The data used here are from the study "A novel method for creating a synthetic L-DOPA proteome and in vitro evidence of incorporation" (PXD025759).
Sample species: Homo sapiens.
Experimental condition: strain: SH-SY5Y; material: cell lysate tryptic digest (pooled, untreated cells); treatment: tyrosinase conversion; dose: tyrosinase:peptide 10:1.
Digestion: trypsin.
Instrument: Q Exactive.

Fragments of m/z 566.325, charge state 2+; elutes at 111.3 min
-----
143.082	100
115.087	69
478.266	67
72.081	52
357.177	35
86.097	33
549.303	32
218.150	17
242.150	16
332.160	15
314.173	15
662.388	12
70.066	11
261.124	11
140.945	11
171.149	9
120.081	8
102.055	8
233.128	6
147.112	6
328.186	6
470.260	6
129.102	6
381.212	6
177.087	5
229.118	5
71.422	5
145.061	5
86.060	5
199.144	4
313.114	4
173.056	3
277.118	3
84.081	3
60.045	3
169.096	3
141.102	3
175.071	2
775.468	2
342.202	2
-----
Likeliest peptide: (+43.01)-VVDLLAPYAK
Chance of being right: 0.90
Alternative assignments: none in contention
PTMs: carbamylation on the N-terminus | Chemical formula: C53H86N12O15 | Theoretical neutral mass: 1130.6336 Da | Backbone bonds with an ion: 9 of 9 | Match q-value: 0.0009 | Neutral mass: 1130.635 Da | Order not fixed by the main ion series: none
Matched peaks: y1+ = 147.112, y2+ = 218.150, y3+ = 381.212, y4+ = 478.266, y5+ = 549.303, y6+ = 662.388, y7+ = 775.468, b1+ = 143.082, b2+ = 242.150, b3+ = 357.177, b4+ = 470.260, y1-H2O+ = 129.102, a1+ = 115.087, int AP-CO = 141.102, int AP = 169.096, int DL = 229.118, int PY-CO = 233.128, int PY = 261.124, int VDL = 328.186, int APY = 332.160, int DLL = 342.202, imm(P) = 70.066, imm(V) = 72.081, imm(K-NH3) = 84.081, imm(L/I) = 86.097